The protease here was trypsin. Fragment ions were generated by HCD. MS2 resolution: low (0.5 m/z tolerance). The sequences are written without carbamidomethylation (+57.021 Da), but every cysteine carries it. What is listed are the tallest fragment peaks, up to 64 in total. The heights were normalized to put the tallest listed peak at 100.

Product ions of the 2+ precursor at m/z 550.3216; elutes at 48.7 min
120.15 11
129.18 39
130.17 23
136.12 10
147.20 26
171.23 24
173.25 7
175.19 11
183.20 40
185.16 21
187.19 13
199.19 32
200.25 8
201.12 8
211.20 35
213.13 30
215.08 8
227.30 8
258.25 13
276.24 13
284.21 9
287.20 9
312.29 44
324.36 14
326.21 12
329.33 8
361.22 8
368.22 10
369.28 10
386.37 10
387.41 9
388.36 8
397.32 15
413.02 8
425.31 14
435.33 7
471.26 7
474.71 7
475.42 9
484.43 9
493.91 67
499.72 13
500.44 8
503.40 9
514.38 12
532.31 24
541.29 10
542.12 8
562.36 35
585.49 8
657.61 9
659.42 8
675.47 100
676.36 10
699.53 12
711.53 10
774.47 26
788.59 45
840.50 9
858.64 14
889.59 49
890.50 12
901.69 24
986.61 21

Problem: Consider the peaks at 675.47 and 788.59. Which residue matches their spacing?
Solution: Observed difference: 113.12. Matching residue: leucine or isoleucine (L/I). Residue mass: 113.08.

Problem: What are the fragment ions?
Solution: 147.20 [y1], 276.24 [y2], 475.42 [y5], 562.36 [y6], 675.47 [y7], 788.59 [y8], 901.69 [y9], 199.19 [b2], 312.29 [b3], 425.31 [b4], 129.18 [y1-H2O], 258.25 [y2-H2O], 171.23 [a2], 284.21 [a3], 397.32 [a4], 541.29 [precursor-H2O²⁺], 676.36 [y7 13C]

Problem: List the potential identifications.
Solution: TPLIISGAAEK 99%

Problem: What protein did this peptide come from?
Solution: Protein translocase subunit SecA (secA, Q9RWU0), residues 222 to 232.

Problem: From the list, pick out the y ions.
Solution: y1, y2, y5, y6, y7, y8 and y9.

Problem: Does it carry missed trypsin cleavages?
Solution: No missed sites.

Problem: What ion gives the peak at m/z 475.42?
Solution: The signal at m/z 475.42 is annotated y5: the last 5 residues (GAAEK), charge 1+.